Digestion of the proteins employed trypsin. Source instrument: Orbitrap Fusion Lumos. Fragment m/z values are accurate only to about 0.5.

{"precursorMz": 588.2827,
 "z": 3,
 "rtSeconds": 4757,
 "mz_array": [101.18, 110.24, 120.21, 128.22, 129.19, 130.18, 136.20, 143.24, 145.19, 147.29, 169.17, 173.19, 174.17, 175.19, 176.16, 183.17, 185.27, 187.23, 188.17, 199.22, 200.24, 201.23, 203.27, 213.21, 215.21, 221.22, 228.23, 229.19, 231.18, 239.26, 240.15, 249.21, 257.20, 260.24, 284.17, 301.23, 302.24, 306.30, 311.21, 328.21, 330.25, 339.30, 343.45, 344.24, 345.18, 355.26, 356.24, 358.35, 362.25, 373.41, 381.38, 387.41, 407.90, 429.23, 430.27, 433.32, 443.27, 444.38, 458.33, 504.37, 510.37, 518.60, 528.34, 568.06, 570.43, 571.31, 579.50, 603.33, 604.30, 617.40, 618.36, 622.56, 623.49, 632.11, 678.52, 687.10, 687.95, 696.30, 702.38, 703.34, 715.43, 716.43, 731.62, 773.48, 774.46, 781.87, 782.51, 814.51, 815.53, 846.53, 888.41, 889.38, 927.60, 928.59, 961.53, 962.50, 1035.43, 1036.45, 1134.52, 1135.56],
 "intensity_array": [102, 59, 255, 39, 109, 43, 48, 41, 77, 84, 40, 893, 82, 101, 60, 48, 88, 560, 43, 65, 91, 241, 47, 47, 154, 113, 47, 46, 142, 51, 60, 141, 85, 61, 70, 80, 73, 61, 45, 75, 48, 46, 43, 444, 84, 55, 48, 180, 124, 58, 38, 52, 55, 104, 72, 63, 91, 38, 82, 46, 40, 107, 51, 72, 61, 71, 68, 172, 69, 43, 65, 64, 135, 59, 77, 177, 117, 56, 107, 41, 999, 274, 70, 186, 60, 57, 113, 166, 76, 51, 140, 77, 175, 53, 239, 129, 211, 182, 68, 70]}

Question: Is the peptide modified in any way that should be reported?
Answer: Yes. Present: carbamidomethylation on C12.

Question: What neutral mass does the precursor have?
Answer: Computed: 1761.826 Da. Method: (m/z − 1.00728) × 3.

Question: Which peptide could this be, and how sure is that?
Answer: TVTAQQVFDAVC(cam)HMR 99%

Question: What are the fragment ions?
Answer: b2^2 (101.18), H immonium (110.24), F immonium (120.21), a2 (173.19), y1 (175.19), b2-H2O (183.17), b4^2 (187.23), b2 (201.23), y2 (306.30), b4-H2O (355.26), y3 (443.27), y8^2 (518.60), y4 (603.33), y4 13C (604.30), y11-H2O^2 (687.10), y5 (702.38), y5 13C (703.34), y6 (773.48), y6 13C (774.46), y7 (888.41), y7 13C (889.38), y8 (1035.43), y9 (1134.52)

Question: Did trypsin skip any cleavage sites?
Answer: No missed cleavages.